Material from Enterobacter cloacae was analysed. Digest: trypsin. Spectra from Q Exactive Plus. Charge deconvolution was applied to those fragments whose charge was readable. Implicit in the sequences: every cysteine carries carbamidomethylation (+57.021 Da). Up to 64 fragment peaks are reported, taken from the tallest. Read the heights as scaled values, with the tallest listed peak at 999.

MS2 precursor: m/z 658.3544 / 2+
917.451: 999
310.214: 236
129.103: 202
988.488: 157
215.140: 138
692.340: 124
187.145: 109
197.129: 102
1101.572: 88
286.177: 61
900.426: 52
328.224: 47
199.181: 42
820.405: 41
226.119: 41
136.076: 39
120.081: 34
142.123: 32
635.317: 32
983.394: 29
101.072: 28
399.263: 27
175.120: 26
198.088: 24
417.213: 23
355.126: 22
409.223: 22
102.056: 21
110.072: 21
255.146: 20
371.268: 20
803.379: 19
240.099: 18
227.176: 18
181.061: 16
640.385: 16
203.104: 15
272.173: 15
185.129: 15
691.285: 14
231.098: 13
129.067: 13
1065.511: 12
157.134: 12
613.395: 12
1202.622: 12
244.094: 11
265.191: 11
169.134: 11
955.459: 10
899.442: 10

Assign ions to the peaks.
101.07 -> imm(Q), 102.06 -> imm(E), 120.08 -> imm(F), 157.13 -> LA-CO internal, 175.12 -> y1, 185.13 -> LA internal, 187.15 -> a2, 197.13 -> b2-H2O, 215.14 -> b2, 226.12 -> PQ internal, 286.18 -> TLA internal, 310.21 -> b3-H2O, 328.22 -> b3, 371.27 -> a4, 399.26 -> b4, 409.22 -> y3, 635.32 -> y5, 692.34 -> y6, 803.38 -> y7-NH3, 820.41 -> y7, 899.44 -> y8-H2O, 900.43 -> y8-NH3, 917.45 -> y8, 988.49 -> y9, 1101.57 -> y10, 1202.62 -> y11

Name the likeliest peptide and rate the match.
  ITLAPQGPEFSR | 0.99